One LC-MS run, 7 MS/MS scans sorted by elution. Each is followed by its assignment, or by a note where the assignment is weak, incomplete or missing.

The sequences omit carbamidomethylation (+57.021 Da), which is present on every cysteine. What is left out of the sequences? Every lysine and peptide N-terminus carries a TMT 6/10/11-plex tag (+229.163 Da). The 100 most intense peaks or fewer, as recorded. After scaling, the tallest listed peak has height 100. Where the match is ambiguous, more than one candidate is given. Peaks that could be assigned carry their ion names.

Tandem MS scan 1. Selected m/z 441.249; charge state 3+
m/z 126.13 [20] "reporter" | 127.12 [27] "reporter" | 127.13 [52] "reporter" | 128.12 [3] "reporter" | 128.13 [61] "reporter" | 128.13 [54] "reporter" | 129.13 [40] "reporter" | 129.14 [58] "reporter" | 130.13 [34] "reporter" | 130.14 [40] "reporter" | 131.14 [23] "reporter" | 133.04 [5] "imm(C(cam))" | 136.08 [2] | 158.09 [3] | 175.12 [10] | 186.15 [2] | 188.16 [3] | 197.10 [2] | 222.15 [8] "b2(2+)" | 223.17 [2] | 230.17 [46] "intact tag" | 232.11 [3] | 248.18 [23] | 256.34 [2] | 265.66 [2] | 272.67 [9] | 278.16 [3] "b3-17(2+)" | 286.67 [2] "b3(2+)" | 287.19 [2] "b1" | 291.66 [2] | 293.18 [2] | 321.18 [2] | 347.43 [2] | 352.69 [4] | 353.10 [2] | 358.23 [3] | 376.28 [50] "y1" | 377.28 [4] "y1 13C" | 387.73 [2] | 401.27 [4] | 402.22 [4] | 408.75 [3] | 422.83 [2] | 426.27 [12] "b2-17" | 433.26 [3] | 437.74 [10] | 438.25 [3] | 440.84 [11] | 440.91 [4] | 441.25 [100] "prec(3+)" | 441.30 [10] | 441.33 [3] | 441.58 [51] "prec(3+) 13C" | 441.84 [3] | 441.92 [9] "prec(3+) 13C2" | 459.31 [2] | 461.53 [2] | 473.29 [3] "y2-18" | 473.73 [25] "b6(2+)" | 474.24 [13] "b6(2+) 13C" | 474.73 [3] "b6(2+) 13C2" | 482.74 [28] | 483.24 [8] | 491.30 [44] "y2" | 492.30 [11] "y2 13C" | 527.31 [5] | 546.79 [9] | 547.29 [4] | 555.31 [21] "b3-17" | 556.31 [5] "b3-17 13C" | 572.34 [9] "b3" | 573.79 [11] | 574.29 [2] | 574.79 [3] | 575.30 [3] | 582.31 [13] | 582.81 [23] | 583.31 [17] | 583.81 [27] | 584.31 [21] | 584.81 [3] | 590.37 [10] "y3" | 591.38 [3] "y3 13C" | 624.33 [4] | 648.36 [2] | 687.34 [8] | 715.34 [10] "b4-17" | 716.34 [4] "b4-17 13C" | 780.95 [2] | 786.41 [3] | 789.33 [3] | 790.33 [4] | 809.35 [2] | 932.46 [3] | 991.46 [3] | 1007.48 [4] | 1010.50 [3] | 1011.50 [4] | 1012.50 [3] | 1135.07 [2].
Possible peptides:
* GRECVDK (85%)
Modified residues: only the fixed ones | Source protein: Epidermal growth factor receptor (EGFR, P00533) | Residues whose order the peaks leave open: none

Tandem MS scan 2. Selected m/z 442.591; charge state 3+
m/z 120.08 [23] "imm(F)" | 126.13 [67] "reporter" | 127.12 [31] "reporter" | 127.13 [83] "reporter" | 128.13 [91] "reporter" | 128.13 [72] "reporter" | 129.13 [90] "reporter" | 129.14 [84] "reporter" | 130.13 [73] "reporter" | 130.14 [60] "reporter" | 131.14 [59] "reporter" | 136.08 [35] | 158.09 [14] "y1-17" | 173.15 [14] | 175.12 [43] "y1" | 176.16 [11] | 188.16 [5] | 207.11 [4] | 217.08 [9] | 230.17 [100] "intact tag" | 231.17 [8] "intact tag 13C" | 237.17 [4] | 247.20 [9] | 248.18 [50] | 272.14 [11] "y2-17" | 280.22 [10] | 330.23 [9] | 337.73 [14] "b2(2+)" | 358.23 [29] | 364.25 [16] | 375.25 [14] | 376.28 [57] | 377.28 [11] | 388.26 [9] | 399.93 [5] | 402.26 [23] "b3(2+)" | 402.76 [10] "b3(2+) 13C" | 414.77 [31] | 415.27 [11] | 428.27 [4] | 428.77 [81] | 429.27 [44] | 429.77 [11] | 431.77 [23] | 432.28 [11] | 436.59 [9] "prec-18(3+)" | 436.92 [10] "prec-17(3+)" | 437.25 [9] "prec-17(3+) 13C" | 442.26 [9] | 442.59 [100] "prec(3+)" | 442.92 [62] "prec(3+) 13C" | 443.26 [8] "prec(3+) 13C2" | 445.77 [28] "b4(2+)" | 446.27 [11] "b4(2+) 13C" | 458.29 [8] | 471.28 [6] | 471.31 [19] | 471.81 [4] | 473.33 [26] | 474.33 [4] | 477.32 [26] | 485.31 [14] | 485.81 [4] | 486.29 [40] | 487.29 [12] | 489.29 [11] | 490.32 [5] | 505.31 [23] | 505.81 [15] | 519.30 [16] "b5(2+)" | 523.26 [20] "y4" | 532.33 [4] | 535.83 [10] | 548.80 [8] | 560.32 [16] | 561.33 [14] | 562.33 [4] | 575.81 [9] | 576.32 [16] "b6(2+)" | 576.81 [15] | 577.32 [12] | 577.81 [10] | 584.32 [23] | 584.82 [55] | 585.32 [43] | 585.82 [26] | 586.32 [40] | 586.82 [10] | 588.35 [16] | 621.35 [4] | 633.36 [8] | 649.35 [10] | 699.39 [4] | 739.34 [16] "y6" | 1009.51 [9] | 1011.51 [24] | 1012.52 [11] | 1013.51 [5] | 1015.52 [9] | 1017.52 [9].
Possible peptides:
* KSESFNR (80%)

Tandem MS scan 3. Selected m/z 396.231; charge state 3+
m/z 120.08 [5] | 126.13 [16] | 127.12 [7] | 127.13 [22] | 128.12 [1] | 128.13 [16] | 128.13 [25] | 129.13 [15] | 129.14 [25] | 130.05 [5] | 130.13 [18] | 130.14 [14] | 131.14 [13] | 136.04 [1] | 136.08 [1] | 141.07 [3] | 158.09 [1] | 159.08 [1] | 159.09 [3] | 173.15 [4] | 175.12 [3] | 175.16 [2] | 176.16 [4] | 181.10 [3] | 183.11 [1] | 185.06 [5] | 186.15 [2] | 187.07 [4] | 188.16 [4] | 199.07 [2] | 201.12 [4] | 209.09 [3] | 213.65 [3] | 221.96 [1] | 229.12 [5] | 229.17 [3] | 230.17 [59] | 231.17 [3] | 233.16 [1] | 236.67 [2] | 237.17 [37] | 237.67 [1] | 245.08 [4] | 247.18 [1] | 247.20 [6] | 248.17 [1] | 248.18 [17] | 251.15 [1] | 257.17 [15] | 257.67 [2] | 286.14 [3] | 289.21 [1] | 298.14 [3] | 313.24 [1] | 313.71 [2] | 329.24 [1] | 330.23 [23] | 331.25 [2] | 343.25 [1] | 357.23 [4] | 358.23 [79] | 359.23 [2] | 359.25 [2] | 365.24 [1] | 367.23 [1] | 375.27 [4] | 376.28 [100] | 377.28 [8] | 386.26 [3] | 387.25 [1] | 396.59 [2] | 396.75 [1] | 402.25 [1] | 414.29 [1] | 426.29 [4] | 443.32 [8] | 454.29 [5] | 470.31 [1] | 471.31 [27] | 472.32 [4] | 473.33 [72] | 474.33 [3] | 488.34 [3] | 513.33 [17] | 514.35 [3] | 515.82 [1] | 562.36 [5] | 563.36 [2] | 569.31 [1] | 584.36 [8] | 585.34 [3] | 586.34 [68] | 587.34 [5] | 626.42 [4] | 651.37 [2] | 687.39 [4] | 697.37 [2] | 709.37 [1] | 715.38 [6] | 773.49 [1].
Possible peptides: none found

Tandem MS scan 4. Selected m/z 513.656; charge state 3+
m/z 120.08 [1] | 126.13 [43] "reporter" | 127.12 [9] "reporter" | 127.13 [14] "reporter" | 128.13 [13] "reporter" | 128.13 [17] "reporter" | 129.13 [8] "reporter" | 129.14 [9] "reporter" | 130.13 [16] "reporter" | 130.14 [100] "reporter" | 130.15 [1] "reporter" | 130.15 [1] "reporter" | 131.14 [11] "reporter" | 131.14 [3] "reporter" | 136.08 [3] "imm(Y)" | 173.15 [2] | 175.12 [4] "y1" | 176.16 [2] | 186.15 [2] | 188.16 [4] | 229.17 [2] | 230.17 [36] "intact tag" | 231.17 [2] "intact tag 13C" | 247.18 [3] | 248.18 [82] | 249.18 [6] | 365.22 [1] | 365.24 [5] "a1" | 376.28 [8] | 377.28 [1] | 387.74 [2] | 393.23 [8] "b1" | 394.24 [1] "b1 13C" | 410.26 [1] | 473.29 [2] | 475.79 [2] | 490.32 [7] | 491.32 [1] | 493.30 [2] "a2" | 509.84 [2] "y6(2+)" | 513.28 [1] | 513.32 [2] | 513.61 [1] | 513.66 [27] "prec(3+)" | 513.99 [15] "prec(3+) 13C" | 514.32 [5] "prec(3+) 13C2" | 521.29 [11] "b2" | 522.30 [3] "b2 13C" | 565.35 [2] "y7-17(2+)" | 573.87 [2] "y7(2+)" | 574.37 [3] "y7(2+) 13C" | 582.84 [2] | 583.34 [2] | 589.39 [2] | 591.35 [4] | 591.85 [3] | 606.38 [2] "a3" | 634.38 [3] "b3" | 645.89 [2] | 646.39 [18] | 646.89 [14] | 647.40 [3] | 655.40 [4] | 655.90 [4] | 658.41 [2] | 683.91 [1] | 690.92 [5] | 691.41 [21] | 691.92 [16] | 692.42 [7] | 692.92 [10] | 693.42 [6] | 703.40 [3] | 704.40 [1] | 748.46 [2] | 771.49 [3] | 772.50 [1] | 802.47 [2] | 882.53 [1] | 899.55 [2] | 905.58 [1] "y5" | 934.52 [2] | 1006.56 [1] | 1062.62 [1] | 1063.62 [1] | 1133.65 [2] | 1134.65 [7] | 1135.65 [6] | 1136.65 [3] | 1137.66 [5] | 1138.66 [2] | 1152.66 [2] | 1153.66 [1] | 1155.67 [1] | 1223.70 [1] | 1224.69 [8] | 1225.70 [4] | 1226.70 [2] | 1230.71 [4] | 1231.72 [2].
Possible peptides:
* YQLKM[Oxidation]LIR (30%)

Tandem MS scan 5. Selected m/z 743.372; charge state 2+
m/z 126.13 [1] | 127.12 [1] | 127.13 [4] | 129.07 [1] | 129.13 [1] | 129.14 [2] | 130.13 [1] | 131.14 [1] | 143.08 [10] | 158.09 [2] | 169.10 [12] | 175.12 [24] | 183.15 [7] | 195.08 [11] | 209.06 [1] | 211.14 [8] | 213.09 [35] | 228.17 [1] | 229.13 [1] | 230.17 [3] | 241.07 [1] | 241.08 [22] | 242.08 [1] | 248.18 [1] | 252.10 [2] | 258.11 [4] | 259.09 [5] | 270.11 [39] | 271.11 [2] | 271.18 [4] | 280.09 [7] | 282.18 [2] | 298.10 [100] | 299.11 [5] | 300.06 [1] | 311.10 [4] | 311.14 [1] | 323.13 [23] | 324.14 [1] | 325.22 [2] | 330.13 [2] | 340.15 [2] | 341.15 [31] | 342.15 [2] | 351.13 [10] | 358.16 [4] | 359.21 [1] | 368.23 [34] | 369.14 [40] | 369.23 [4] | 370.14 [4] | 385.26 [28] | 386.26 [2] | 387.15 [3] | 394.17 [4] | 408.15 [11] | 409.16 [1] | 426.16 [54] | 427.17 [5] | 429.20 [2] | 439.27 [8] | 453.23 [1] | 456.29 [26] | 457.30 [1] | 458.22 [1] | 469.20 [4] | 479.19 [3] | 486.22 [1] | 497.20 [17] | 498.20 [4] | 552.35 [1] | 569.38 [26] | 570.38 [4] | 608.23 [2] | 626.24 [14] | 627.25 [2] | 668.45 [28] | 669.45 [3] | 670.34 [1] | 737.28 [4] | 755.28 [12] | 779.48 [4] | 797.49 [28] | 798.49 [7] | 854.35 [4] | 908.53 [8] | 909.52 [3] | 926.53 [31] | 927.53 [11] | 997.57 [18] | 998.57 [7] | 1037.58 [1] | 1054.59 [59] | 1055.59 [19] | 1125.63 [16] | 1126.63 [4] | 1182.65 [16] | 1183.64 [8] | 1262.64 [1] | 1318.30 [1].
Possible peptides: no confident match

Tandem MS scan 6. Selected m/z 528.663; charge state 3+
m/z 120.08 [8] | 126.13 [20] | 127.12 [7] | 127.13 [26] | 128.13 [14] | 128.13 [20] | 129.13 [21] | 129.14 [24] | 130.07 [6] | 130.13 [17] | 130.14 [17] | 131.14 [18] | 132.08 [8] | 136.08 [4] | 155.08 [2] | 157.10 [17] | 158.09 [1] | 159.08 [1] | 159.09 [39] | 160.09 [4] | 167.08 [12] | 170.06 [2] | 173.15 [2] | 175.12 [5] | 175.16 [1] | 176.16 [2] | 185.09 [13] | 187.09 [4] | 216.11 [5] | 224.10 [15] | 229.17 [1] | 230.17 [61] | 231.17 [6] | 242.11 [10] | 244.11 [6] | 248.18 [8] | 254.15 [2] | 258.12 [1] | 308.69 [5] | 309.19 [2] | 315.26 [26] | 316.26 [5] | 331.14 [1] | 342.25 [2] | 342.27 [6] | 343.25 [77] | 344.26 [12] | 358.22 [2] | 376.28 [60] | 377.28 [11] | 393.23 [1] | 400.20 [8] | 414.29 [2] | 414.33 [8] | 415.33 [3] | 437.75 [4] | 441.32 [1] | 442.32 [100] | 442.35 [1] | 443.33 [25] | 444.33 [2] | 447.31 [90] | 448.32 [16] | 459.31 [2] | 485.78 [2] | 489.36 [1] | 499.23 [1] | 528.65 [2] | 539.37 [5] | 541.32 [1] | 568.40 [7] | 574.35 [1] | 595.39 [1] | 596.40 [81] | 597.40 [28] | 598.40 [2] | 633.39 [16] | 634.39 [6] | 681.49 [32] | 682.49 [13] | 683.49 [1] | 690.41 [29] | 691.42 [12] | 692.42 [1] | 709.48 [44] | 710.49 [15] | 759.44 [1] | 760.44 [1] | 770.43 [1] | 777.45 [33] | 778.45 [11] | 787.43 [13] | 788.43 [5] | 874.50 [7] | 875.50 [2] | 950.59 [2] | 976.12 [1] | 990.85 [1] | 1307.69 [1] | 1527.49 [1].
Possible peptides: no reliable match

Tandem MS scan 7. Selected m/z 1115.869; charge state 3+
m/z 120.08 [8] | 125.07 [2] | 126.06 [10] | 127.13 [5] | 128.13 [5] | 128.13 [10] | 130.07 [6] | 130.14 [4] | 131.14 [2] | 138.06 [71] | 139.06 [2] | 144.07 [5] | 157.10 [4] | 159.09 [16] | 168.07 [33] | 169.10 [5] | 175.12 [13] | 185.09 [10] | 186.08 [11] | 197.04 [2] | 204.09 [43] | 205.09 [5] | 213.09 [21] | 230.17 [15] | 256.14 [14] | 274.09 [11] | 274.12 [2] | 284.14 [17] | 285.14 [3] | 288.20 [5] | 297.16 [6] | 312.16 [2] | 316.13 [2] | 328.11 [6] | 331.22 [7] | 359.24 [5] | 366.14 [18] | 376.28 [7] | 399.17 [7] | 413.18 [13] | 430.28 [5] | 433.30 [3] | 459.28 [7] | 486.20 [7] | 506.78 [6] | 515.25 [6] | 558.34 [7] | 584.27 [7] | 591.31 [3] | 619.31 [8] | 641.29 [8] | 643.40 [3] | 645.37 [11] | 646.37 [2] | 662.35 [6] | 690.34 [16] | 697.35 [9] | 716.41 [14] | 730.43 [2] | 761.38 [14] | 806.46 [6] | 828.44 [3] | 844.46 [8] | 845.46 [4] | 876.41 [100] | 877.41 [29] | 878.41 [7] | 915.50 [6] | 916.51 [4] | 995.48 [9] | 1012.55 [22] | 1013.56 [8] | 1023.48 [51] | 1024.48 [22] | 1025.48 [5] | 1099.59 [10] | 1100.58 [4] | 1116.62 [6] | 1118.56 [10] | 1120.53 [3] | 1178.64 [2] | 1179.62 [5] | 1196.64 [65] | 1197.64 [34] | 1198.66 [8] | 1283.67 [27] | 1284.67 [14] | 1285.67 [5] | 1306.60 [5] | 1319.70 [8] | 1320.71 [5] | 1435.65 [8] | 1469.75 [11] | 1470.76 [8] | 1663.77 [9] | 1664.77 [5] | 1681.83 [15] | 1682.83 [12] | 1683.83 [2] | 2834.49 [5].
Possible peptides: unidentified

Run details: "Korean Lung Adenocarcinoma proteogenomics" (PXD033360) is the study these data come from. This sample is of Homo sapiens origin. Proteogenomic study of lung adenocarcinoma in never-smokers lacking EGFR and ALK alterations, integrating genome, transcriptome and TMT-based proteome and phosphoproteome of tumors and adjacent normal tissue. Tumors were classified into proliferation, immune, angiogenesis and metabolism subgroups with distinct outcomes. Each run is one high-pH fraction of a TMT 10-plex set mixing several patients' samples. Experimental condition: material: lung tissue; clinical group: never-smoker lung adenocarcinoma without EGFR or ALK alteration; extract: tryptic peptides, high-pH reversed-phase fraction, global proteome; fraction: 5. The protease used was trypsin. MS instrument: Q Exactive | fragmentation: HCD.